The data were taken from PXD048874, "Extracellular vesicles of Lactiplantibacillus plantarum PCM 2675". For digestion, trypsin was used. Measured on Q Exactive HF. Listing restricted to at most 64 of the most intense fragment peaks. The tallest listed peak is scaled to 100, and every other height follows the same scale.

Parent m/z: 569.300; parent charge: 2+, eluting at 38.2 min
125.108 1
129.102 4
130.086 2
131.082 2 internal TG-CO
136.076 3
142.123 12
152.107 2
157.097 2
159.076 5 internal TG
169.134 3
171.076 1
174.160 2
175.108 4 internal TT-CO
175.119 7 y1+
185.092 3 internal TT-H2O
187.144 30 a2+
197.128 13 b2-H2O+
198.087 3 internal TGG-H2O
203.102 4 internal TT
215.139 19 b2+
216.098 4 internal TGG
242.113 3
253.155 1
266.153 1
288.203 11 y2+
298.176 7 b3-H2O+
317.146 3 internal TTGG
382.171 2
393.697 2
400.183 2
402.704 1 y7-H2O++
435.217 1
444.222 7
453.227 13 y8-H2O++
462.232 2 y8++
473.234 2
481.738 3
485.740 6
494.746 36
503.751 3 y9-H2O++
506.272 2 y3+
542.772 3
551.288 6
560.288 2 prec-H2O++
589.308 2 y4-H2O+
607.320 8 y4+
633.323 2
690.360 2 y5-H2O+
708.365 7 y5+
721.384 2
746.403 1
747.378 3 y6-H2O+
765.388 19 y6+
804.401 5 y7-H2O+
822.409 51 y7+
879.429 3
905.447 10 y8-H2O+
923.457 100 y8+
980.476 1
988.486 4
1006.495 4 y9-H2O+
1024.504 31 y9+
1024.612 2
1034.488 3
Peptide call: ITTGGTTW[+31.9898]LR
ID confidence: strong, 90%
Chemical formula: C49H80N14O17; Calculated monoisotopic mass: 1136.5826 Da; Matched intensity: 75%